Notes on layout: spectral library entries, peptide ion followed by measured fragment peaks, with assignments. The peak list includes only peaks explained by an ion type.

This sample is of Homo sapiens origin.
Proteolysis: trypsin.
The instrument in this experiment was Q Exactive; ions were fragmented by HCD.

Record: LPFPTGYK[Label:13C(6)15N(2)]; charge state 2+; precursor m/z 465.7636
(120.081 79)[immonium F]  (136.076 19)[immonium Y]  (137.116 25)[y1-H2O]  (155.127 21)[y1]  (183.149 19)[a2]
(211.144 20)[b2]  (256.129 7)[internal-PTG]  (318.189 8)[y2]  (375.210 25)[y3]  (409.217 8)[y7^2]
(476.258 7)[y4]  (555.300 7)[y5-H2O]  (573.311 100)[y5]  (720.378 25)[y6]  (817.426 8)[y7]
Estimated probability: 0.99

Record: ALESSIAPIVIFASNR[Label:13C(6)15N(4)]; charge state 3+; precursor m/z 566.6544
(102.055 6)[immonium E]  (120.081 50)[immonium F]  (157.133 65)[a2]  (173.128 5)[internal-SI-CO]  (183.149 22)[internal-PI-CO]
(185.128 56)[b2]  (185.164 9)[internal-IV-CO]  (201.123 6)[internal-SI]  (211.144 23)[internal-PI]  (213.159 5)[internal-IV]
(219.113 5)[internal-FA]  (233.165 10)[internal-IF-CO]  (243.134 5)[internal-LE]  (261.159 6)[internal-IF]  (270.145 11)[internal-SSI-H2O]
(282.145 2)[y2-NH3]  (282.180 6)[internal-IAP]  (288.155 5)[internal-SSI]  (302.658 3)[y5^2]  (310.211 12)[internal-PIV]
(314.169 6)[b3]  (359.192 4)[internal-SSIA]  (381.250 5)[internal-APIV]  (386.201 23)[y3]  (457.238 54)[y4]
(470.223 12)[b5-H2O]  (488.232 6)[b5]  (583.305 6)[b6-H2O]  (587.282 5)[y5-NH3]  (604.306 100)[y5]
(654.345 8)[b7-H2O]  (672.355 10)[b7]  (700.361 2)[y6-NH3]  (717.390 48)[y6]  (769.400 2)[b8]
(816.459 36)[y7]  (882.484 3)[b9]  (1026.595 26)[y9]  (1097.630 5)[y10]
Estimated probability: 0.99

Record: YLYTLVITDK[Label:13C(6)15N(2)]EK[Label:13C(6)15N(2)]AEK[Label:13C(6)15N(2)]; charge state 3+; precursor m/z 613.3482
(102.055 2)[immonium E]  (136.076 100)[immonium Y]  (137.116 6)[y1-H2O]  (155.127 5)[y1]  (185.165 7)[internal-LV-CO]
(187.144 5)[internal-TL-CO]  (213.160 6)[internal-LV]  (215.139 10)[internal-TL]  (237.122 3)[internal-YT-CO]  (247.107 10)[internal-YT-H2O]
(249.160 47)[a2]  (265.119 8)[internal-YT]  (277.154 11)[b2]  (314.207 3)[internal-TLV]  (355.207 2)[y3]
(360.192 18)[internal-LYT-H2O]  (378.201 8)[internal-LYT]  (477.268 1)[internal-YTLV]  (486.774 3)[y8^2]  (491.313 2)[y4]
(649.385 3)[y11^2]  (699.913 7)[y12^2]  (756.460 5)[y6]  (781.442 4)[y13^2]  (781.943 5)[y13^2 iso1]
(837.984 2)[y14^2]  (972.533 9)[y8]  (1085.620 13)[y9]  (1184.684 6)[y10]
Estimated probability: 0.99

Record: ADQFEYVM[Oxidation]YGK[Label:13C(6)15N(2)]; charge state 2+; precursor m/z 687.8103
(101.071 100)[immonium Q]  (102.055 10)[immonium E]  (120.081 30)[immonium F]  (136.075 86)[immonium Y]  (137.116 11)[y1-H2O]
(155.127 10)[y1]  (159.076 29)[a2]  (187.071 50)[b2]  (212.148 32)[y2]  (315.128 40)[b3]
(375.211 48)[y3]  (410.173 11)[internal-YVM[Oxidation]]  (458.246 33)[y4-CH4SO]  (522.244 32)[y4]  (621.314 22)[y5]
(720.376 22)[y6-CH4SO]  (784.377 24)[y6]  (913.411 28)[y7]  (996.487 11)[y8-CH4SO]  (1060.481 9)[y8]
Estimated probability: 0.99

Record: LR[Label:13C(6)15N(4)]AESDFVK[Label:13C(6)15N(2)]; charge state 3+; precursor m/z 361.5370
(102.055 16)[immonium E]  (120.081 100)[immonium F]  (137.116 32)[y1-H2O]  (155.127 54)[y1]  (173.092 6)[internal-AE-CO]
(175.070 2)[internal-SD-CO]  (201.086 4)[internal-AE]  (203.066 5)[internal-SD]  (219.148 16)[internal-FV-CO]  (235.107 17)[internal-DF-CO]
(236.186 3)[y2-H2O]  (238.153 6)[internal-R[Label:13C(6)15N(4)]A]  (247.143 3)[internal-FV]  (254.195 27)[y2]  (263.102 10)[internal-DF]
(263.173 57)[b2-NH3]  (280.200 31)[b2]  (323.242 11)[a3]  (350.134 9)[internal-SDF]  (351.237 12)[b3]
(367.195 8)[internal-R[Label:13C(6)15N(4)]AE]  (401.262 14)[y3]  (452.284 19)[a4]  (480.279 22)[b4]  (516.289 8)[y4]
(539.316 4)[a5]  (549.300 7)[b5-H2O]  (567.311 5)[b5]  (603.322 6)[y5]  (664.326 7)[b6-H2O]
(682.337 13)[b6]
Estimated probability: 0.99

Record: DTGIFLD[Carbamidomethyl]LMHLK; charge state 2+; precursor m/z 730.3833
(110.071 29)[immonium H]  (120.081 70)[immonium F]  (129.102 19)[y1-H2O]  (130.086 9)[y1-NH3]  (143.118 31)[internal-GI-CO]
(147.112 17)[y1]  (171.113 8)[internal-GI]  (189.087 26)[a2]  (199.071 46)[b2-H2O]  (217.081 26)[b2]
(223.155 8)[internal-HL-CO]  (233.164 19)[internal-IF-CO]  (251.149 24)[internal-HL]  (256.092 100)[b3-H2O]  (260.197 12)[y2]
(261.159 12)[internal-IF]  (269.107 7)[internal-MH]  (274.103 46)[b3]  (286.139 11)[internal-LD[Carbamidomethyl]]  (359.191 27)[a4]
(382.189 10)[internal-LMH]  (387.187 17)[b4]  (397.255 37)[y3]  (433.207 17)[internal-FLD[Carbamidomethyl]]  (528.296 16)[y4]
(546.289 6)[internal-IFLD[Carbamidomethyl]]  (554.235 8)[internal-D[Carbamidomethyl]LMH]  (641.379 10)[y5]  (813.426 39)[y6]  (926.510 37)[y7]
(1073.578 61)[y8]  (1243.687 8)[y10]
Estimated probability: 0.90